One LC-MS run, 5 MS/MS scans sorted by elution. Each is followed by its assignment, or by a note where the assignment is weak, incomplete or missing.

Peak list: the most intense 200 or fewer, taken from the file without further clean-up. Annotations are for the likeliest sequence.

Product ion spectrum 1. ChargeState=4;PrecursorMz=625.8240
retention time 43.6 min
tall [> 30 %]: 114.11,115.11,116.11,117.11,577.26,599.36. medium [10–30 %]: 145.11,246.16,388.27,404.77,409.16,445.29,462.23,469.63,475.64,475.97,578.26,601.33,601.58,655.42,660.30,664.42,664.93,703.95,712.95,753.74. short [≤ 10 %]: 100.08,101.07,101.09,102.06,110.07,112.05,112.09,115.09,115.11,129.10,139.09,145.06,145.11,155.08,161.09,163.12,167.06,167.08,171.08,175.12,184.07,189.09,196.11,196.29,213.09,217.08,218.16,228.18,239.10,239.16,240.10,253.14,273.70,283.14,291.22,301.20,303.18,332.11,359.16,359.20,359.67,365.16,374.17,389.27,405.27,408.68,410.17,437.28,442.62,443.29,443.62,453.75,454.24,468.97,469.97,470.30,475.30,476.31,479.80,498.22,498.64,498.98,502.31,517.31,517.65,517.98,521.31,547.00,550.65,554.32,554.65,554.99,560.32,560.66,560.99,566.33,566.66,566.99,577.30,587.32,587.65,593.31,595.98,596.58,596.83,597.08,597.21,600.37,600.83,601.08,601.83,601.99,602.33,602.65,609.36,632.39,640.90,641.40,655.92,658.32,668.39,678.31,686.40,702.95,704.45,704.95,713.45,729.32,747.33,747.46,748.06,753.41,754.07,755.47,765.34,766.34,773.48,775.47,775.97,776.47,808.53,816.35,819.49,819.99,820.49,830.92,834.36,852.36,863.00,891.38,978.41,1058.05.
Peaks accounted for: 102.06 (imm E); 114.11 (reporter ion); 115.11 (reporter ion); 115.11 (reporter ion); 116.11 (reporter ion); 117.11 (reporter ion); 145.06 (internal SG); 145.11 (whole tag); 155.08 (internal PG); 161.09 (internal TS-CO); 171.08 (internal TS-H2O); 189.09 (internal TS); 217.08 (internal SE); 218.16 (a1); 246.16 (b1); 291.22 (y1); 332.11 (internal SED); 388.27 (y2); 389.27 (y2 13C); 443.29 (y9 3+); 443.62 (y9 3+ 13C); 445.29 (y3); 462.23 (b3); 475.64 (y10 3+); 475.97 (y10 3+ 13C); 476.31 (y10 3+ 13C2); 479.80 (y7 2+); 502.31 (y4); 577.26 (b4); 578.26 (b4 13C); 599.36 (y5); 600.37 (y5 13C); 601.33 (precursor-H3PO4 4+); 601.58 (precursor-H3PO4 4+ 13C); 601.83 (precursor-H3PO4 4+ 13C2); 655.42 (y9-H2O 2+); 655.92 (y9-H2O 2+ 13C); 660.30 (b5-H2O); 664.42 (y9 2+); 664.93 (y9 2+ 13C); 668.39 (y6-H2O); 678.31 (b5); 686.40 (y6); 703.95 (y10-H2O 2+); 704.45 (y10-H2O 2+ 13C); 704.95 (y10-H2O 2+ 13C2); 712.95 (y10 2+); 713.45 (y10 2+ 13C); 747.33 (b6-H2O); 747.46 (y11-H3PO4 2+); 765.34 (b6); 766.34 (b6 13C); 775.97 (y12-H3PO4 2+); 776.47 (y12-H3PO4 2+ 13C); 819.49 (y13-H3PO4 2+); 819.99 (y13-H3PO4 2+ 13C); 834.36 (b7-H2O); 852.36 (b7); 863.00 (y14-H3PO4 2+); 891.38 (b8-H2O); 978.41 (b9-H3PO4)
Best match: [+144.1021]-TSEDTSSGS[+79.9663]PPK[+144.1021]K[+144.1021]SPGGPK[+144.1021]
Confidence in the match: firm
Precursor error: -1.4 ppm | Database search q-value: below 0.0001 | Protein's organism: Mus musculus | Precursor neutral mass: 2499.267 Da | Residues the ladder does not order: S2-E3, G8-S9, P11-K12

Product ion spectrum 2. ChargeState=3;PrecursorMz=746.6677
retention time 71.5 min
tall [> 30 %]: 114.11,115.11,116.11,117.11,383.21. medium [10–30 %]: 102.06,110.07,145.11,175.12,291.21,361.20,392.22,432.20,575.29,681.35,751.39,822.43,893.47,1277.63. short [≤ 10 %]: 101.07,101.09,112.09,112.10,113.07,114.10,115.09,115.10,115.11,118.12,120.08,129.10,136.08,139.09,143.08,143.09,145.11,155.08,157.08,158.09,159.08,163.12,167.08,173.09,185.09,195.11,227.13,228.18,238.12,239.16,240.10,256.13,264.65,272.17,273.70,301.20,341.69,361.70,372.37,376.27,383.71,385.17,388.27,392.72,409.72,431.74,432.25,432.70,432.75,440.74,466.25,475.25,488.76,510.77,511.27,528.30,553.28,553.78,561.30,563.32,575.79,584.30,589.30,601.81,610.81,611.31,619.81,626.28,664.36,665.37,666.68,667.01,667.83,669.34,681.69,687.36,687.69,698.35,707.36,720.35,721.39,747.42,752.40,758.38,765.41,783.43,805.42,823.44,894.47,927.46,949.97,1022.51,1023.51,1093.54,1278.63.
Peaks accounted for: 102.06 (imm E); 112.09 (imm R-NH3); 114.11 (reporter ion); 115.11 (reporter ion); 115.11 (reporter ion); 116.11 (reporter ion); 117.11 (reporter ion); 118.12 (reporter ion 13C); 145.11 (whole tag); 158.09 (y1-NH3); 175.12 (y1); 238.12 (internal PSA-H2O); 256.13 (internal PSA); 264.65 (b4-H3PO4 2+); 341.69 (b6-H3PO4 2+); 385.17 (internal PSAE); 432.20 (b7-H3PO4 2+); 432.70 (b7-H3PO4 2+ 13C); 528.30 (b4-H3PO4); 563.32 (y5); 626.28 (b4); 664.36 (y6); 665.37 (y6 13C); 751.39 (y7); 752.40 (y7 13C); 822.43 (y8); 823.44 (y8 13C); 893.47 (y9); 894.47 (y9 13C); 1022.51 (y10); 1023.51 (y10 13C); 1093.54 (y11); 1277.63 (y13); 1278.63 (y13 13C)
Best match: [+144.1021]-GTS[+79.9663]RPGT[+79.9663]PSAEAASTSSTLR
Confidence in the match: speculative
Other possibilities: [+144.1021]-GT[+79.9663]SRPGT[+79.9663]PSAEAASTSSTLR (speculative); [+144.1021]-GTS[+79.9663]RPGTPS[+79.9663]AEAASTSSTLR (speculative); [+144.1021]-GT[+79.9663]SRPGTPS[+79.9663]AEAASTSSTLR (speculative)
Positional isomers that this scan does not fully resolve.
Protein's organism: Mus musculus | Precursor neutral mass: 2236.981 Da

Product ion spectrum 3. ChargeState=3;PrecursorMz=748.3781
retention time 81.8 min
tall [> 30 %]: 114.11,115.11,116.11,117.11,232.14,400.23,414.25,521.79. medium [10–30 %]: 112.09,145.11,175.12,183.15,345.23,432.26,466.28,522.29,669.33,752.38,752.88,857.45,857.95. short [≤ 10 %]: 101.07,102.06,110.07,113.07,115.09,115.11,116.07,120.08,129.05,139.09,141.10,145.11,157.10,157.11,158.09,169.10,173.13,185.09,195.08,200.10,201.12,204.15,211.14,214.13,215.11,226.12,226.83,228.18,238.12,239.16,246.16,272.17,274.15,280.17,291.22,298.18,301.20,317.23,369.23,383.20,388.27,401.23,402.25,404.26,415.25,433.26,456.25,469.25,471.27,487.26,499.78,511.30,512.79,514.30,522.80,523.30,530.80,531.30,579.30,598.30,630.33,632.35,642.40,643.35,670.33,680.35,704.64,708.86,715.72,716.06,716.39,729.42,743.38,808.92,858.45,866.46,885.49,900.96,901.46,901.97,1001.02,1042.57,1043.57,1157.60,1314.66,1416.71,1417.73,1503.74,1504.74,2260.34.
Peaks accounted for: 102.06 (imm E); 112.09 (imm R-NH3); 114.11 (reporter ion); 115.11 (reporter ion); 115.11 (reporter ion); 116.11 (reporter ion); 117.11 (reporter ion); 141.10 (internal PA-CO); 145.11 (whole tag); 157.10 (internal SP-CO); 157.11 (y1-H2O); 158.09 (y1-NH3); 169.10 (internal PA); 173.13 (internal LS-CO); 175.12 (y1); 183.15 (internal PL-CO); 185.09 (internal SP); 201.12 (internal LS); 204.15 (a1); 211.14 (internal PL); 214.13 (y2-H2O); 215.11 (y2-NH3); 226.12 (internal PAG); 232.14 (b1); 280.17 (internal LSP-H2O); 298.18 (internal LSP); 317.23 (a2); 345.23 (b2); 383.20 (y4-NH3); 400.23 (y4); 401.23 (y4 13C); 404.26 (a3); 414.25 (b3-H2O); 415.25 (b3-H2O 13C); 432.26 (b3); 433.26 (b3 13C); 469.25 (y5-H3PO4); 471.27 (y8-H3PO4 2+); 511.30 (b4-H2O); 521.79 (y9-H3PO4 2+); 522.29 (y9-H3PO4 2+ 13C); 522.80 (y9-H3PO4 2+ 13C2); 523.30 (y9-H3PO4 2+ 13C3); 579.30 (y10-H3PO4 2+); 598.30 (y6-H3PO4); 642.40 (b5); 669.33 (y7-H3PO4); 670.33 (y7-H3PO4 13C); 680.35 (y12-H3PO4 2+); 708.86 (y13-H3PO4 2+); 715.72 (precursor-H3PO4 3+); 716.06 (precursor-H3PO4 3+ 13C); 716.39 (precursor-H3PO4 3+ 13C2); 729.42 (b6); 752.38 (y14-H3PO4 2+); 752.88 (y14-H3PO4 2+ 13C); 808.92 (y15-H3PO4 2+); 857.45 (y16-H3PO4 2+); 857.95 (y16-H3PO4 2+ 13C); 858.45 (y16-H3PO4 2+ 13C2); 900.96 (y17-H3PO4 2+); 901.46 (y17-H3PO4 2+ 13C); 901.97 (y17-H3PO4 2+ 13C2); 1042.57 (y9-H3PO4); 1043.57 (y9-H3PO4 13C); 1157.60 (y10-H3PO4); 1416.71 (y13-H3PO4)
Best match: [+144.1021]-SLSPLSGTTDTK[+144.1021]AES[+79.9663]PAGR
Confidence in the match: firm
Precursor error: +1.7 ppm | Protein's organism: Mus musculus | Precursor neutral mass: 2242.112 Da | Residues the ladder does not order: P4-L5, G7-S15, P16-G18

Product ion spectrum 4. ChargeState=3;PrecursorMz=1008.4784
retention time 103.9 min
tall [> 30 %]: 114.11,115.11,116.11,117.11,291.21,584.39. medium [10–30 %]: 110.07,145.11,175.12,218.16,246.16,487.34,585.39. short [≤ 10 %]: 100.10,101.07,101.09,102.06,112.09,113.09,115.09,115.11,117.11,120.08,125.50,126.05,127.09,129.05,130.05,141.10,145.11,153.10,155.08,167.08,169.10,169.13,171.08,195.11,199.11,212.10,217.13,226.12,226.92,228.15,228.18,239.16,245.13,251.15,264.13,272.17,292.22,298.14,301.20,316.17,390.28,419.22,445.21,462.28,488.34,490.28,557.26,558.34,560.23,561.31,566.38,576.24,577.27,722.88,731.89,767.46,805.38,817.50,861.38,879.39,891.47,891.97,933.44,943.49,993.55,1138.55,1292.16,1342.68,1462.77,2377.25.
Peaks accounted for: 101.07 (imm Q); 102.06 (imm E); 110.07 (imm H); 112.09 (imm R-NH3); 114.11 (reporter ion); 115.11 (reporter ion); 115.11 (reporter ion); 116.11 (reporter ion); 117.11 (reporter ion); 117.11 (reporter ion); 120.08 (imm F); 145.11 (whole tag); 195.11 (internal PP); 217.13 (internal PF-CO); 218.16 (a1); 245.13 (internal PF); 246.16 (b1); 251.15 (internal LH); 291.21 (y1); 292.22 (y1 13C); 316.17 (internal PFA); 390.28 (y2); 445.21 (internal PFAE); 462.28 (a3); 487.34 (y3); 488.34 (y3 13C); 490.28 (b3); 560.23 (internal PFAED); 561.31 (b4); 566.38 (y4-H2O); 584.39 (y4); 585.39 (y4 13C); 731.89 (y12-H3PO4 2+); 767.46 (y6-H3PO4); 805.38 (b6); 933.44 (b7); 993.55 (y8-H3PO4); 1462.77 (y12-H3PO4)
Best match: [+144.1021]-TPFAEDQLHT[+79.9663]VPERSPENS[+79.9663]PPVK[+144.1021]
Confidence in the match: good
Other possibilities: [+144.1021]-TPFAEDQLHT[+79.9663]VPERS[+79.9663]PENSPPVK[+144.1021] (speculative)
Positional isomers that this scan does not fully resolve.
Precursor error: +1.7 ppm | Protein's organism: Mus musculus | Precursor neutral mass: 3022.413 Da | Residues the ladder does not order: P2-F3, E5-D6, L8-S19

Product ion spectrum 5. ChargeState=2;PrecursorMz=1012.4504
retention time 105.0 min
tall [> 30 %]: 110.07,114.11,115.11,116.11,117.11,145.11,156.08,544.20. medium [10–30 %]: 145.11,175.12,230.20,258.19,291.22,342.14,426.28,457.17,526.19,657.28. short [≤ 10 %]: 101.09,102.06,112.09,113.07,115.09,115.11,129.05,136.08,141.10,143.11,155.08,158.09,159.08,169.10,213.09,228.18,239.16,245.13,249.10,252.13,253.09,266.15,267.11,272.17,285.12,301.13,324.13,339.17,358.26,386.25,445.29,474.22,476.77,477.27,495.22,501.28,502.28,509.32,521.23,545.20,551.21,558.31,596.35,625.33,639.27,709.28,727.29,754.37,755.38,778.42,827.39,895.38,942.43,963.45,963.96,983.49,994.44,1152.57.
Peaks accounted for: 102.06 (imm E); 110.07 (imm H); 114.11 (reporter ion); 115.11 (reporter ion); 115.11 (reporter ion); 116.11 (reporter ion); 117.11 (reporter ion); 141.10 (internal PA-CO); 145.11 (whole tag); 156.08 (y1); 159.08 (internal SA); 169.10 (internal PA); 230.20 (a1); 258.19 (b1); 267.11 (y2-H2O); 285.12 (y2); 324.13 (y3-H2O); 342.14 (y3); 426.28 (b3); 457.17 (y4); 509.32 (b4-H3PO4); 526.19 (y5-H2O); 544.20 (y5); 545.20 (y5 13C); 596.35 (b5-H3PO4); 639.27 (y6-H2O); 657.28 (y6); 827.39 (y8)
Best match: [+144.1021]-LPAT[+79.9663]SAESESAVISDGEH
Confidence in the match: speculative
Other possibilities: [+144.1021]-LPATS[+79.9663]AESESAVISDGEH (speculative); [+144.1021]-LPATSAES[+79.9663]ESAVISDGEH (speculative); [+144.1021]-LPATSAESES[+79.9663]AVISDGEH (speculative)
Positional isomers that this scan does not fully resolve.
Protein's organism: Mus musculus | Precursor neutral mass: 2022.886 Da

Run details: Species: Mus musculus. Protein cleavage by trypsin. Data acquired on Q Exactive.